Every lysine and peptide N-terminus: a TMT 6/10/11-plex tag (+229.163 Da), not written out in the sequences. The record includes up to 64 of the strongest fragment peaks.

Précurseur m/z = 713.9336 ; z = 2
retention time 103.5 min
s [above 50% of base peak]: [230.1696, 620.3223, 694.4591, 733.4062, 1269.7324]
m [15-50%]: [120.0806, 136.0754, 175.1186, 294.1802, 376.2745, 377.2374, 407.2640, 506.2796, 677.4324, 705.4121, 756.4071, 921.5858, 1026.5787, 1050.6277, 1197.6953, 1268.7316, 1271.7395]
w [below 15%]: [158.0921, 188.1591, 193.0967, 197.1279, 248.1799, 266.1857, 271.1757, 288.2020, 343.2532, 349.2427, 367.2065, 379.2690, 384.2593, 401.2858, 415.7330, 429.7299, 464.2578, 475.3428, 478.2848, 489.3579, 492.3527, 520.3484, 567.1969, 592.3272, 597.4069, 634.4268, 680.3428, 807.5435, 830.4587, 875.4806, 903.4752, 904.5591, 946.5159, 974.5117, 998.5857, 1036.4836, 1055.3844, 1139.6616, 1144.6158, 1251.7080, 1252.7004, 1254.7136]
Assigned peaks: 175.1186: y1 +R | 288.2020: y2 +I | 401.2858: y3 +I | 597.4069: y5 +PV | 694.4591: y6 +P | 807.5435: y7 +L | 921.5858: y8 +N | 1050.6277: y9 +E | 377.2374: b1 +F | 506.2796: b2 +E | 620.3223: b3 +N | 733.4062: b4 +L | 830.4587: b5 +P | 1026.5787: b7 +PV | 1139.6616: b8 +I | 158.0921: y1-NH3 | 271.1757: y2-NH3 | 384.2593: y3-NH3 | 677.4324: y6-NH3 | 904.5591: y8-NH3 | 349.2427: a1 | 478.2848: a2 | 592.3272: a3 | 705.4121: a4 | 998.5857: a7 | 197.1279: int(PV) | 294.1802: int(PPV) | 407.2640: int(LPPV) | 520.3484: int(PPVII) | 120.0806: imm. F | 230.1696: intact tag
Call: FENLPPVIIR (very high)
Mods: only the fixed ones
Theoretical neutral mass: 1425.8547 Da
Matched intensity: 66%
Bonds covered: 8 of 9
Neutral mass: 1425.853 Da

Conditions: The biological source of the sample is Drosophila melanogaster. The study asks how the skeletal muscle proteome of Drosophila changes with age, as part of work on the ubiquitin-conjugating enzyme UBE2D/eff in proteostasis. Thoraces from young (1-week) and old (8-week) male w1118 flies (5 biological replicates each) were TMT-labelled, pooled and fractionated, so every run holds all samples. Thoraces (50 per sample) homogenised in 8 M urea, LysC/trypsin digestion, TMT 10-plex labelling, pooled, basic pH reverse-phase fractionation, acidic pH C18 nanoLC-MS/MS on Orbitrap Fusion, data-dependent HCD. Recorded for this sample: run type: fraction series; strain: w1118; material: thorax (skeletal muscle), male; mixed conditions: age 1 week and 8 weeks; fraction: 3. Cleavage enzyme: trypsin. The spectra come from Orbitrap Fusion, and fragmentation was by HCD.